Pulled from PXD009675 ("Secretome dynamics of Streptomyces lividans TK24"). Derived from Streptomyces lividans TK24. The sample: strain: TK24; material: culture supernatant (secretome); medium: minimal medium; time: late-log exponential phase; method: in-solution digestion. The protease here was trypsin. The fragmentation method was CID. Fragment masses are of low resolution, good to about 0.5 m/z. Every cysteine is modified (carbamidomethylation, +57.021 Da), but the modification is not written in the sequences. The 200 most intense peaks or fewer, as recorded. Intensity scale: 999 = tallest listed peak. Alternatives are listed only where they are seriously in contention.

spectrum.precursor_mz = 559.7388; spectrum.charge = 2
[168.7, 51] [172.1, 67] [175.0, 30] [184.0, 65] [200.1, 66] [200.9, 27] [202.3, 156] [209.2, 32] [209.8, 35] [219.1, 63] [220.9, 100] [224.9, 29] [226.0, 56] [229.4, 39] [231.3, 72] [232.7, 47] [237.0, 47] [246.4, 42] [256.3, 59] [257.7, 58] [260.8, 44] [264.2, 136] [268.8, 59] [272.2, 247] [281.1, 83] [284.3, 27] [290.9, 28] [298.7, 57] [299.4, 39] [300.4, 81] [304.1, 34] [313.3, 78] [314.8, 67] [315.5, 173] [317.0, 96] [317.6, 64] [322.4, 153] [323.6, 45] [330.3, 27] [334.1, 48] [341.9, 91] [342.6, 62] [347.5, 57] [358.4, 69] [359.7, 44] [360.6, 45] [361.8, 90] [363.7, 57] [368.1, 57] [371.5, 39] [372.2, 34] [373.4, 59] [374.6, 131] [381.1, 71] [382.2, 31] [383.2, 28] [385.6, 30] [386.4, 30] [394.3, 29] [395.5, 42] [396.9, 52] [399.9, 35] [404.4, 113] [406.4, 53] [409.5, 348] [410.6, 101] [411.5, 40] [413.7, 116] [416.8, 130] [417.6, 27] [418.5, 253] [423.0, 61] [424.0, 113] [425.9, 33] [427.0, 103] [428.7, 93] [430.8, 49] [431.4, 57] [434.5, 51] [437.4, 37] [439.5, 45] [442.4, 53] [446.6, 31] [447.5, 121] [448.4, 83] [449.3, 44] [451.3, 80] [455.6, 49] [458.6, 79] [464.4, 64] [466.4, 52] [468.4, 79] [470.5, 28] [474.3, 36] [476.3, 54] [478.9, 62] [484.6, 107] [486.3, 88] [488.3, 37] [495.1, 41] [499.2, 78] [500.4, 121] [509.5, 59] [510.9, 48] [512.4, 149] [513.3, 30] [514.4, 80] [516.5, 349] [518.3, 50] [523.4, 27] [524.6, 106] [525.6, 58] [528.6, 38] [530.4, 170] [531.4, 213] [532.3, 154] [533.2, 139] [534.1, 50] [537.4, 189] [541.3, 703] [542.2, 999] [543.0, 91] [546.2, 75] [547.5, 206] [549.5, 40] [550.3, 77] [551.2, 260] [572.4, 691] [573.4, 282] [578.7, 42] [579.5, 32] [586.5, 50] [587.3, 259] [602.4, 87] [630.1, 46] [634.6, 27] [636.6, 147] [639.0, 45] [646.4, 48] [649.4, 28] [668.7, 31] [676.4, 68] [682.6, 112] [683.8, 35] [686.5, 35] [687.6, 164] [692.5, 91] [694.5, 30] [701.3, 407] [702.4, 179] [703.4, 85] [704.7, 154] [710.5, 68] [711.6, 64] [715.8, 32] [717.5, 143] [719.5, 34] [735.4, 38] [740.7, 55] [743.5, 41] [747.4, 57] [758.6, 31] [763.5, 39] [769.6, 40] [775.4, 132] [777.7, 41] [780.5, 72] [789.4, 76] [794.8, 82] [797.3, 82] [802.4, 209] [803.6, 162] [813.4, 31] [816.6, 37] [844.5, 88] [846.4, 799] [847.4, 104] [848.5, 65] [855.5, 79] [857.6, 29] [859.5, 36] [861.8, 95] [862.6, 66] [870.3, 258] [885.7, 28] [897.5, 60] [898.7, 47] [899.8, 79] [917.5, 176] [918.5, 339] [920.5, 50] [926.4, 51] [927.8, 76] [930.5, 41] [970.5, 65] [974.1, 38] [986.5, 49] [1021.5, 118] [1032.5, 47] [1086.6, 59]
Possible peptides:
1) SNDTEYSFR (fairly confident, 90%)
Modified residues: none; Chemical formula: C47H67N13O19; Error: -4.1 ppm; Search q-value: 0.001; Taxon: Streptomyces lividans; Precursor neutral mass: 1117.463 Da; Stretches of unproven order: F8-R9
Fragment matches:
202.3	b2
300.4	b3-NH3
322.4	y2
409.5	y3
410.6	y3 isotope
418.5	b4
516.5	y8++
530.4	b5-NH3
547.5	b5
551.2	precursor-H2O++
572.4	y4
573.4	y4 isotope
701.3	y5
702.4	y5 isotope
797.3	b7
802.4	y6
917.5	y7